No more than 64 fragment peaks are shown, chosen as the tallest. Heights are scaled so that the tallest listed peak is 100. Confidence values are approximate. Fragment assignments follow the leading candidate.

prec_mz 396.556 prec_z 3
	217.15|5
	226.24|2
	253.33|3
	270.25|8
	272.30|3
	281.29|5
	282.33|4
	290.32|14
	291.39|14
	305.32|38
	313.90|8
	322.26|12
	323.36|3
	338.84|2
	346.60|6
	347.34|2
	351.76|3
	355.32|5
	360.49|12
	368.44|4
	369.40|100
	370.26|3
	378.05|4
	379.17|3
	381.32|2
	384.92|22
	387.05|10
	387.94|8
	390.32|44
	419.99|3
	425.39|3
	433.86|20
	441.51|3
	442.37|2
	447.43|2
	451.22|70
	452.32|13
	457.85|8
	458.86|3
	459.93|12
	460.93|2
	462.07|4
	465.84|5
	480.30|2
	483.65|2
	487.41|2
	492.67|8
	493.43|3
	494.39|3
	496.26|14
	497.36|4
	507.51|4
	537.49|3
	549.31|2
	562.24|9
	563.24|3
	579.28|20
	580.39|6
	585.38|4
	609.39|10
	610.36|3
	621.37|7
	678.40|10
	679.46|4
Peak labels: 270.25 [b2], 290.32 [y4^2], 305.32 [b5^2], 322.26 [y2], 369.40 [b6^2], 433.86 [b7^2], 451.22 [y3], 452.32 [y3+i], 459.93 [y7^2], 496.26 [b4], 497.36 [b4+i], 562.24 [y4-NH3], 563.24 [y4-NH3+i], 579.28 [y4], 580.39 [y4+i], 609.39 [b5], 610.36 [b5+i]
Interpretation: LRPELQEFR, 0.99
Molecular formula: C53H86N16O15
Explained intensity: 57%
Backbone bonds with an ion: 5 of 8
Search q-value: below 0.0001
Residues whose order the peaks leave open: L1-R2, P3-E4, F8-R9

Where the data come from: Material from Magallana gigas was analysed. Experimental condition: material: gill mitochondria; extract: phosphoprotein-enriched mitochondrial proteins. The protease used was trypsin. Fragment masses are of low resolution, good to about 0.5 m/z.